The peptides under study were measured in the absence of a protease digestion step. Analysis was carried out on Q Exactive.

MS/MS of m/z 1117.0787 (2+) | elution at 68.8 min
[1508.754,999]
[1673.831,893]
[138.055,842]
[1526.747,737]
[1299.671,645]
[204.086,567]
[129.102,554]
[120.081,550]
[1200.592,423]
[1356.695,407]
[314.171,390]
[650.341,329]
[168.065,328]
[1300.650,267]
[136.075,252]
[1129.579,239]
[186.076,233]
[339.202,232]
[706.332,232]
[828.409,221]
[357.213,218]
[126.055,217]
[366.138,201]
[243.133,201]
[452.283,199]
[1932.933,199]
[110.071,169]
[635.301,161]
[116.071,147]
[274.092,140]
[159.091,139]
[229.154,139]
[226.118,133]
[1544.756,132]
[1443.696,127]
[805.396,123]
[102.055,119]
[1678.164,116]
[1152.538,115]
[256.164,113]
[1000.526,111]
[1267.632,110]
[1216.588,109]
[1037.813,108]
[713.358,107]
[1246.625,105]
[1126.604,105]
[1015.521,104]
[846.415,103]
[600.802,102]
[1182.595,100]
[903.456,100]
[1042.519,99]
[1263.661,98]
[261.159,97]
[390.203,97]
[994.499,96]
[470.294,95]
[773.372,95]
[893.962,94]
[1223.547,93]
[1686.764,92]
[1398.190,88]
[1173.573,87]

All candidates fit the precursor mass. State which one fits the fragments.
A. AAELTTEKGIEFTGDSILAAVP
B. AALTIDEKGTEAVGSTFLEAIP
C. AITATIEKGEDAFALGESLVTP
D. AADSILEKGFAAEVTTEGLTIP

B, sequence AALTIDEKGTEAVGSTFLEAIP. Matches among the b and y ions: 3 for A, 14 for B, 5 for C and 2 for D.

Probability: 99%
Peak annotations:
116.07 y_1
229.15 y_2
256.16 b_3
357.21 b_4
470.29 b_5
1000.53 b_10
1129.58 b_11
1200.59 b_12
600.80 b_12++
1299.67 b_13
650.34 b_13++
1356.70 b_14
1443.70 b_15
1544.76 b_16
846.42 b_17++
1015.52 y_10-H2O
339.20 b_4-H2O
452.28 b_5-H2O
1182.60 b_12-H2O
713.36 b_15-H2O++
1526.75 b_16-H2O
1673.83 b_17-H2O
893.96 b_18-H2O++
994.50 b_20-NH3++
243.13 LE internal
261.16 FL internal
314.17 LEA internal
390.20 FLE internal
102.06 immonium E
120.08 immonium F